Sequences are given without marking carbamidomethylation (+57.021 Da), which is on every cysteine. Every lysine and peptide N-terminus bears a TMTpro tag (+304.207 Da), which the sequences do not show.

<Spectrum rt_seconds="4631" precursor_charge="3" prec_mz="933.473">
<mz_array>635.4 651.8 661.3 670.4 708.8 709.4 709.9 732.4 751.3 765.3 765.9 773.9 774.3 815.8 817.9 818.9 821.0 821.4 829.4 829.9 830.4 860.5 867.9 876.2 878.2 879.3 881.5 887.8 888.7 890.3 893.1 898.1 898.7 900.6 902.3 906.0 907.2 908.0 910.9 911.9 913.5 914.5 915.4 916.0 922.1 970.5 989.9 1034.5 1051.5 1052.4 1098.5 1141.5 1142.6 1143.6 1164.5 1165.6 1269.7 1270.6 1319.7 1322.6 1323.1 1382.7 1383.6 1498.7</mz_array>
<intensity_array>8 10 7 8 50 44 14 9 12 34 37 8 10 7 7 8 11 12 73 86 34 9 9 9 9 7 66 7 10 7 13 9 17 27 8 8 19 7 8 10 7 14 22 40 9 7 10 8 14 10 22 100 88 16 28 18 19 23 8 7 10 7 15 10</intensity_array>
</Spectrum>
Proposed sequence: SGWADTELHDLQPIAQAENTAAR [99%]
Modified residues: only the fixed ones | Calculated mass: 2797.3956 Da | Cleavages seen: 10 of 22 | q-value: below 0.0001 | Species: Streptomyces formicae | Neutral mass: 2797.397 Da
Marked peaks: 661.3 -> y6 | 708.8 -> b10 2+ | 732.4 -> y7 | 765.3 -> b11 2+ | 817.9 -> y15 2+ | 821.4 -> b5 | 829.9 -> b12 2+ | 860.5 -> y8 | 878.2 -> b13 2+ | 913.5 -> y9-H2O | 914.5 -> y9-NH3 | 989.9 -> y18 2+ | 1051.5 -> b7 | 1052.4 -> b7 isotope | 1141.5 -> y11 | 1142.6 -> y11 isotope | 1164.5 -> b8 | 1165.6 -> b8 isotope | 1269.7 -> y12 | 1382.7 -> y13

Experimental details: Source species: Streptomyces formicae. Conditions of this sample: material: whole-cell biomass; medium: SFM agar; time: 5 days growth. Proteins were proteolysed with trypsin. Instrument used: Orbitrap Eclipse. Fragmentation used: CID. Fragment masses are of low resolution, good to about 0.5 m/z.